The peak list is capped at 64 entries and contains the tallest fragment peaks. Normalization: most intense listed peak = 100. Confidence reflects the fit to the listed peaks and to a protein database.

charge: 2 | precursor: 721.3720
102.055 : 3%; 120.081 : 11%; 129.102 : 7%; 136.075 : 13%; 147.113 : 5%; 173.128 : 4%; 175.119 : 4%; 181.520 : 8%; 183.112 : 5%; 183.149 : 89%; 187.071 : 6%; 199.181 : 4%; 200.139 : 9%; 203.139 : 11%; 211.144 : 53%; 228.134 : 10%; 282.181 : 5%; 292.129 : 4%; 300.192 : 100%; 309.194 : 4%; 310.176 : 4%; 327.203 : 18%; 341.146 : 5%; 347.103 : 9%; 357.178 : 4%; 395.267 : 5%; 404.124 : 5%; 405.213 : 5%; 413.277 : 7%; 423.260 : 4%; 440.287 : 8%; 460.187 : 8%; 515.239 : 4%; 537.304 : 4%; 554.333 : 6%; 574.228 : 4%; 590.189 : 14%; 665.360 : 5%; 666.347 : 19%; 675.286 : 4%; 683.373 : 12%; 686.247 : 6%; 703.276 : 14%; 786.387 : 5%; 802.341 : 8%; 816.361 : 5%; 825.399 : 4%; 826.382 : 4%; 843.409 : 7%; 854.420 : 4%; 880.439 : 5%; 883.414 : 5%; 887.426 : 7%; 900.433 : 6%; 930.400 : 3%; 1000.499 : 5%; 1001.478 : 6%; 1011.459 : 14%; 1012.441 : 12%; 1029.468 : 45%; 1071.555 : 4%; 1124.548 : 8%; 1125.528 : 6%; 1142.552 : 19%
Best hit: QVVINEC[Carbamidomethyl]GELPIA
Reliability: 0.99
Precursor error: +0.8 ppm
Bonds covered: 10 of 12
Protein's organism: Pisum sativum
Precursor neutral mass: 1440.729 Da
Ions assigned: 300.192 (y3+); 183.149 (LP-CO internal); 211.144 (LP internal); 1029.468 (b9+); 1142.552 (b10+); 666.347 (b6-NH3+); 327.203 (b3+); 1011.459 (b9-H2O+); 1012.441 (b9-NH3+); 683.373 (b6+); 203.139 (y2+); 228.134 (b2+); 347.103 (EC[Carbamidomethyl]G internal); 200.139 (a2+); 440.287 (b4+); 460.187 (C[Carbamidomethyl]GEL internal); 1124.548 (b10-H2O+); 843.409 (b7+); 413.277 (y4+); 1125.528 (b10-NH3+); 900.433 (b8+); 187.071 (GE internal); 554.333 (b5+); 1001.478 (a9+); 404.124 (NEC[Carbamidomethyl] internal); 665.360 (b6-H2O+); 282.181 (y3-H2O+); 395.267 (y4-H2O+); 309.194 (b3-H2O+); 423.260 (b4-NH3+); 537.304 (b5-NH3+); 357.178 (INE internal); 825.399 (b7-H2O+); 826.382 (b7-NH3+); 310.176 (b3-NH3+); 102.055 (imm(E))

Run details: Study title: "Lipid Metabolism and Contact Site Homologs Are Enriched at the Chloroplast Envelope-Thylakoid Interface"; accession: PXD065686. Sample species: Lathyrus oleraceus. Experimental condition: material: chloroplast membrane fraction; extract: sucrose gradient membrane fraction, in-gel tryptic digest. enzyme=trypsin. The spectra were recorded on Orbitrap Eclipse.